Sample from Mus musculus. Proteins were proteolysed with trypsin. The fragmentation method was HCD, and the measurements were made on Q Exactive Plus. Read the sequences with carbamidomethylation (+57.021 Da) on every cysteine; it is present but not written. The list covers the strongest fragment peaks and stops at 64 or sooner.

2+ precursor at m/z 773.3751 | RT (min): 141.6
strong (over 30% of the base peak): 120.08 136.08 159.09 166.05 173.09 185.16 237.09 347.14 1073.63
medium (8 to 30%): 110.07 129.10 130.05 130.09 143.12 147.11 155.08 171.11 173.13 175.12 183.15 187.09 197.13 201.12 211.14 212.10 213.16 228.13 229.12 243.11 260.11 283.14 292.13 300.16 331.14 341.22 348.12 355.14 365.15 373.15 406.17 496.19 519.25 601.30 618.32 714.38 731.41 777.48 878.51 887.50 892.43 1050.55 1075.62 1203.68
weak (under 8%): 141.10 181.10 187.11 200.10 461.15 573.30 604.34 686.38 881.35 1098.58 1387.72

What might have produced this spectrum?
LVYQNIFTAMQAM[+15.9949] - firm

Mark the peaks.
166.05 -> y1+, 237.09 -> y2+, 136.08 -> Imm-Y, 120.08 -> Imm-F, 185.16 -> a2+, 173.09 -> y2-CH4SO+, 347.14 -> y3-H2O+, 213.16 -> b2+, 348.12 -> y3-NH3+, 406.17 -> int YQN, 618.32 -> b5+, 519.25 -> int YQNI, 496.19 -> y4+, 731.41 -> b6+, 365.15 -> y3+, 331.14 -> int AMQ, 601.30 -> b5-NH3+, 1050.55 -> b9+, 714.38 -> b6-NH3+

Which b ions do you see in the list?
b2, b5, b6 and b9.

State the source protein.
Guanine nucleotide-binding protein subunit alpha-11 (Gna11, P21278), residues 78 to 90; it is shared, with other genes numbering 2.